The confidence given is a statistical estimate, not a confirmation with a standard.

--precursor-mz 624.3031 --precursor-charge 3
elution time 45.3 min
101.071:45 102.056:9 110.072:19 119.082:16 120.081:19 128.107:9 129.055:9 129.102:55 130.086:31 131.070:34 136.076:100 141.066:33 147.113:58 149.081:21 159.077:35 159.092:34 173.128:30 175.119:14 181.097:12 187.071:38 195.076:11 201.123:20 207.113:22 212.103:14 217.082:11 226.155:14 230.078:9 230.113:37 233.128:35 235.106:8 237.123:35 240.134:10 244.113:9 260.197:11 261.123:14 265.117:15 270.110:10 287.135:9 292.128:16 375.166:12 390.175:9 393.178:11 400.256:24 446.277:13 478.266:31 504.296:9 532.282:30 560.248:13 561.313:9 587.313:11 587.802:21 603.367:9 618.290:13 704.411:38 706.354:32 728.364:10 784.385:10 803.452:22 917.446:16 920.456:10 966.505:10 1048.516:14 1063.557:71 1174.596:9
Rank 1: ADTQTYQPYNKDWIK
P(correct): 0.99
Other contenders: none
Modified residues: none
Monoisotopic mass: 1869.8897 Da
Precursor error: -1.2 ppm
Explained intensity: 44%
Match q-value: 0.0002
Stretches of unproven order: A1-D2, T3-Q4, T5-Q7, Y9-D12
Peak annotations:
136.076	imm Y
1063.557	y8
147.113	y1
129.102	y1-H2O
101.071	imm Q
187.071	b2
159.077	a2
159.092	imm W
130.086	y1-NH3
532.282	y8 2+
587.802	y9-NH3 2+
446.277	y3
618.290	int PYNKD
375.166	int PYN
260.197	y2
393.178	int QTY
966.505	y7
728.364	y11 2+
270.110	b3-H2O
1174.596	y9-NH3

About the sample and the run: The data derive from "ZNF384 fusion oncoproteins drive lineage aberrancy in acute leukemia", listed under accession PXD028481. The sample analysed here came from Homo sapiens. Enzyme: trypsin. The mass spectrometer used was Q Exactive, with HCD as the fragmentation method.